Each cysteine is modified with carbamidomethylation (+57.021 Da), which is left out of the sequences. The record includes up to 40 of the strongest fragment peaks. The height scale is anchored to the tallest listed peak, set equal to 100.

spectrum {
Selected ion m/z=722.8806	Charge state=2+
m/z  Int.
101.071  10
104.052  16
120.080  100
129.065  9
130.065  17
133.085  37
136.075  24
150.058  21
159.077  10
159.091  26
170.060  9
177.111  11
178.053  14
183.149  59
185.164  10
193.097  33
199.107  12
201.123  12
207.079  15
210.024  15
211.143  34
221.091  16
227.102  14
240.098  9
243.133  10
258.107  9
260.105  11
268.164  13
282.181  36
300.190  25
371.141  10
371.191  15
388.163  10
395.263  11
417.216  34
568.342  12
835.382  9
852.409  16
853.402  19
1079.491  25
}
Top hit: VSLVLEQMQPLGM (75%)
Observed mass: 1443.747 Da
Annotated peaks:
immonium Q: 101.07
immonium M: 104.05
y1: 150.06
y2: 207.08
b3-H2O: 282.18
b3: 300.19
y4: 417.22

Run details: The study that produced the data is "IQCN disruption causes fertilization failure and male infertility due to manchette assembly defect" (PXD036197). The sample originates from Mus musculus. The peptides come from proteins digested with trypsin. Acquisition instrument: Q Exactive HF. Where isotope peaks gave a fragment's charge, it was converted to its singly charged m/z.